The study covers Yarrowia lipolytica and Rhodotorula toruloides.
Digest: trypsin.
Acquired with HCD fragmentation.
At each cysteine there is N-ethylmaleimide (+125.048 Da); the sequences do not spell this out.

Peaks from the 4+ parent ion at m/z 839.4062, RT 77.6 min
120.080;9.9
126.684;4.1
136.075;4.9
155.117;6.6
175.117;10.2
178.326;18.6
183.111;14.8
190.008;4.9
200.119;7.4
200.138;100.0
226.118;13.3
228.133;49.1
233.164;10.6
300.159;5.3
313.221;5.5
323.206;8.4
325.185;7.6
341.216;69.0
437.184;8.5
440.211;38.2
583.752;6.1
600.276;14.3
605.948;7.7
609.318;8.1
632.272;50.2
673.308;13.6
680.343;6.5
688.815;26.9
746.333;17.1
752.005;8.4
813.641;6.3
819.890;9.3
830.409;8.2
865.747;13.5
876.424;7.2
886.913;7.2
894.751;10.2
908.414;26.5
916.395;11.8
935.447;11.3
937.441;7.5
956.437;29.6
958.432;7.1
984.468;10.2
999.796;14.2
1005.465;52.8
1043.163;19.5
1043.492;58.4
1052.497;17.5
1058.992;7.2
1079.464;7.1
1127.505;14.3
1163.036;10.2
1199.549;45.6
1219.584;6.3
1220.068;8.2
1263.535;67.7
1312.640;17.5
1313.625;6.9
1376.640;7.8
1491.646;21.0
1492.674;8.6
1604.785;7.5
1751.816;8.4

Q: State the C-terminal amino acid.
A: Arginine, written R.

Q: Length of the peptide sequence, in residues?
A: A total of 30 residues.

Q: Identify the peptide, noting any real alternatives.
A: NLLFGESGVLAHSDVPQVDLPSYQDHVM[+15.9949]DR
Conf.: 0.99

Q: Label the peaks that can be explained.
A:
* 200.138 = a2
* 341.216 = b3
* 1263.535 = y10
* 1043.492 = y28^3 13C
* 1005.465 = y27^3
* 632.272 = y10^2
* 228.133 = b2
* 440.211 = int DVPQ
* 956.437 = y26^3
* 688.815 = y11^2
* 908.414 = y15^2
* 1491.646 = y12
* 1043.163 = y28^3
* 746.333 = y12^2
* 1127.505 = y19^2
* 600.276 = y10-CH4SO^2
* 673.308 = y5
* 226.118 = int PQ
* 916.395 = y7
* 175.117 = y1
* 1163.036 = y20^2
* 120.080 = imm. F
* 437.184 = y3
* 752.005 = y19^3
* 323.206 = b3-H2O
* 1376.640 = y11
* 605.948 = y15^3
* 325.185 = int VPQ
* 937.441 = y25^3
* 876.424 = y15-CH4SO^2
* 1058.992 = y18^2
* 1079.464 = y8
* 1219.584 = y21^2
* 583.752 = y9^2
* 313.221 = a3
* 136.075 = imm. Y

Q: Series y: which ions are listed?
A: y1, y3, y5, y7, y8, y9, y10, y11, y12, y15, y18, y19, y20, y21, y25, y26, y27 and y28.